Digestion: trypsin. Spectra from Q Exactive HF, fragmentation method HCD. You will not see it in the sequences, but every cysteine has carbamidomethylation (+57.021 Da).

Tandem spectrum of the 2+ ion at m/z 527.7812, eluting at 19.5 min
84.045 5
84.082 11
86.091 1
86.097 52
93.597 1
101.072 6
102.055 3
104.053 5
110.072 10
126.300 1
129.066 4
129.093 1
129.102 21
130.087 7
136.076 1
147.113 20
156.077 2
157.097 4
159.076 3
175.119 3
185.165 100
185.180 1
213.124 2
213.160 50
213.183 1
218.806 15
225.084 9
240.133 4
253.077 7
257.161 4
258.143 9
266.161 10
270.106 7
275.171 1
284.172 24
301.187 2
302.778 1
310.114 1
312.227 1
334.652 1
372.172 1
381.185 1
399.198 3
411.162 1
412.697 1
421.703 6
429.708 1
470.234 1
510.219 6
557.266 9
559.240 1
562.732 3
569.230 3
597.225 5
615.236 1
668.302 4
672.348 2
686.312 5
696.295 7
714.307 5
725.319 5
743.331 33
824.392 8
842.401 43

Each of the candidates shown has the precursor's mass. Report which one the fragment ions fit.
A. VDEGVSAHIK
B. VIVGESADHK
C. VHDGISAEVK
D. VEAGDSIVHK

B: VIVGESADHK.

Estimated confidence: confident
Identified fragments:
a2: 185.165
imm(L/I): 86.097
b2: 213.160
y8: 842.401
y7: 743.331
y2: 284.172
y1-H2O: 129.102
y1: 147.113
imm(K-NH3): 84.082
y2-H2O: 266.161
imm(H): 110.072
y5: 557.266
y8-H2O: 824.392
y1-NH3: 130.087
y8++: 421.703
imm(E-H2O): 84.045
y7-H2O: 725.319
y6: 686.312
internal-VG: 157.097
y6-H2O: 668.302
internal-SA: 159.076
y3: 399.198
imm(E): 102.055
y4: 470.234
y7++: 372.172
y6-H2O++: 334.652
b3: 312.227
internal-SADH: 411.162
y3-H2O: 381.185
y8-H2O++: 412.697